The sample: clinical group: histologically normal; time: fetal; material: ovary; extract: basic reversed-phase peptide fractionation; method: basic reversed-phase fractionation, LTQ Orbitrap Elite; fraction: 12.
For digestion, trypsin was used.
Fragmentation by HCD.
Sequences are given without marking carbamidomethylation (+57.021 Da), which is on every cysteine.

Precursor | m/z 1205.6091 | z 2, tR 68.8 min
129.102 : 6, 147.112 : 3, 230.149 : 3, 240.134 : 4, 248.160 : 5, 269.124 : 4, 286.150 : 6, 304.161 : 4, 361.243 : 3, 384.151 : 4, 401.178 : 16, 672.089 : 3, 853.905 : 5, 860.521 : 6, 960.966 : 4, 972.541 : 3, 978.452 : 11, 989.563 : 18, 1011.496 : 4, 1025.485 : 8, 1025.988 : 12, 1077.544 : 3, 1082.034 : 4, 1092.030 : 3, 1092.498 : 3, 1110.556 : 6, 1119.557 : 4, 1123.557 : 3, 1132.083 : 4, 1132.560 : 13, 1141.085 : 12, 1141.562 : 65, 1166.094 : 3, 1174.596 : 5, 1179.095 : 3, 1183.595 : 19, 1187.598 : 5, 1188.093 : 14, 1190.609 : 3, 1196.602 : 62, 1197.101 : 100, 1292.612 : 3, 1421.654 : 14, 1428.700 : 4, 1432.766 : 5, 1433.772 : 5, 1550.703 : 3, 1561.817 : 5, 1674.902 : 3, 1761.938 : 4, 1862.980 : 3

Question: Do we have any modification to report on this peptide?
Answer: No, there is none to report.

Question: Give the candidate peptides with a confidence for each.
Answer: ERDFTSLENTVEERLTELTK
Match confidence: confident, 99%

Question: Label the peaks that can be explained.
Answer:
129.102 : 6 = y1-H2O, 147.112 : 3 = y1, 230.149 : 3 = y2-H2O, 240.134 : 4 = n/a, 248.160 : 5 = y2, 269.124 : 4 = b2-NH3, 286.150 : 6 = b2, 304.161 : 4 = n/a, 361.243 : 3 = y3, 384.151 : 4 = b3-NH3, 401.178 : 16 = b3, 672.089 : 3 = n/a, 853.905 : 5 = b14²⁺, 860.521 : 6 = y7, 960.966 : 4 = b16²⁺, 972.541 : 3 = y8-NH3, 978.452 : 11 = b8, 989.563 : 18 = y8, 1011.496 : 4 = n/a, 1025.485 : 8 = b17²⁺, 1025.988 : 12 = b17²⁺ 13C, 1077.544 : 3 = n/a, 1082.034 : 4 = b18²⁺, 1092.030 : 3 = n/a, 1092.498 : 3 = b9, 1110.556 : 6 = n/a, 1119.557 : 4 = n/a, 1123.557 : 3 = b19-H2O²⁺, 1132.083 : 4 = y19-H2O²⁺, 1132.560 : 13 = b19²⁺, 1141.085 : 12 = y19²⁺, 1141.562 : 65 = n/a, 1166.094 : 3 = n/a, 1174.596 : 5 = n/a, 1179.095 : 3 = n/a, 1183.595 : 19 = n/a, 1187.598 : 5 = n/a, 1188.093 : 14 = n/a, 1190.609 : 3 = n/a, 1196.602 : 62 = parent-H2O²⁺, 1197.101 : 100 = parent-NH3²⁺, 1292.612 : 3 = b11, 1421.654 : 14 = b12, 1428.700 : 4 = n/a, 1432.766 : 5 = y12, 1433.772 : 5 = y12 13C, 1550.703 : 3 = b13, 1561.817 : 5 = y13, 1674.902 : 3 = y14, 1761.938 : 4 = y15, 1862.980 : 3 = y16

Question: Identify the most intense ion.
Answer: Assignment for m/z 1197.101: parent-NH3²⁺, i.e. the whole peptide after loss of ammonia.